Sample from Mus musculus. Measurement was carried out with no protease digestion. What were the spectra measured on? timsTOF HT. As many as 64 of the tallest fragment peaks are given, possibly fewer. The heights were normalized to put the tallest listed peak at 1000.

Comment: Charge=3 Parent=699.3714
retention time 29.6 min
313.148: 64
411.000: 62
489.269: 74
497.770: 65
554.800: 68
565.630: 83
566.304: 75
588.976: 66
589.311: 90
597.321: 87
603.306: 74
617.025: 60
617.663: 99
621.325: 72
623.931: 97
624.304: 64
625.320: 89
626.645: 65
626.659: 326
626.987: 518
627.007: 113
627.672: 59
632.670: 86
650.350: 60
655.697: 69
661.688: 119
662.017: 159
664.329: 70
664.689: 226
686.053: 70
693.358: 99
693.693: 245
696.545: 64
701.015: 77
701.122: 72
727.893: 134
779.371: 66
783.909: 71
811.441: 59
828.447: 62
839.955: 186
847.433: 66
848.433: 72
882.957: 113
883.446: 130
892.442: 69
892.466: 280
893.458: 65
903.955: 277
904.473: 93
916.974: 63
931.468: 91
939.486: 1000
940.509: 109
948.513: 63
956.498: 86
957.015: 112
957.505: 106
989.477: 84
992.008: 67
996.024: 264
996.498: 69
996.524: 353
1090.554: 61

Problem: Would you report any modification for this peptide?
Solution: Yes, as follows: acetylation on the N-terminus.

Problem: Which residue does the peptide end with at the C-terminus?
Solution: Residue: serine (S).

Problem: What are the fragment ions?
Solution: 313.148: b3, 624.304: b6-H2O, 650.350: b12-H2O²⁺, 693.358: precursor-H2O³⁺, 693.693: precursor-NH3³⁺, 727.893: y13²⁺, 779.371: b7, 892.466: y8, 903.955: b16²⁺, 939.486: b17²⁺, 956.498: y17²⁺, 992.008: y18²⁺, 996.024: b18²⁺, 996.524: b18²⁺ M+1, 1090.554: y10

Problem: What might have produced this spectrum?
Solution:
1. (ac)-AAQESLHVKTPLRDSMALS	almost certain

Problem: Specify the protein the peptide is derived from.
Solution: L-serine dehydratase/L-threonine deaminase (Sds, Q8VBT2), residues 2 to 20.

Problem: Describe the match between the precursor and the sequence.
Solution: The theoretical value, m/z 699.3650, yields a relative error of +9.1 ppm.